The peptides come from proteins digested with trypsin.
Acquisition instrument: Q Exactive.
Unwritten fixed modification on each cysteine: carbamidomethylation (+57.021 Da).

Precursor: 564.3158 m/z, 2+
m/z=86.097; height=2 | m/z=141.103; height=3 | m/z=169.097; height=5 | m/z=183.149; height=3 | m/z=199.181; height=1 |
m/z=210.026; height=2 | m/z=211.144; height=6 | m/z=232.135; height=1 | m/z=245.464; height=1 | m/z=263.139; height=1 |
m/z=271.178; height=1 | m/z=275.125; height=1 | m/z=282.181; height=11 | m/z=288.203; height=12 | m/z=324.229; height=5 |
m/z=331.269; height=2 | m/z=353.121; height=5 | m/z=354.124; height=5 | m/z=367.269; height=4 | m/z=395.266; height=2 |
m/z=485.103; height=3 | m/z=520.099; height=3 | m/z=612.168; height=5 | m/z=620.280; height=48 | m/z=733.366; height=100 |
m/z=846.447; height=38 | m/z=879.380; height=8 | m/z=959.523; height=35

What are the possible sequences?
APLIIGCDLR - 99%

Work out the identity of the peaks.
288.203 is y2, 620.280 is y5, 733.366 is y6, 846.447 is y7, 959.523 is y8, 169.097 is b2, 282.181 is b3, 395.266 is b4, 271.178 is y2-17, 141.103 is a2, 367.269 is a4, 183.149 is internal PL-28, 211.144 is internal PL, 324.229 is internal PLI, 86.097 is imm. L/I

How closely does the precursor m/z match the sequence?
Taking 564.3157 as the calculated m/z, the error equals +0.2 ppm.

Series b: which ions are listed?
b2, b3 and b4.

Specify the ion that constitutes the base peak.
m/z 733.366 = y6; the last 6 residues (IGCDLR), charge 1+.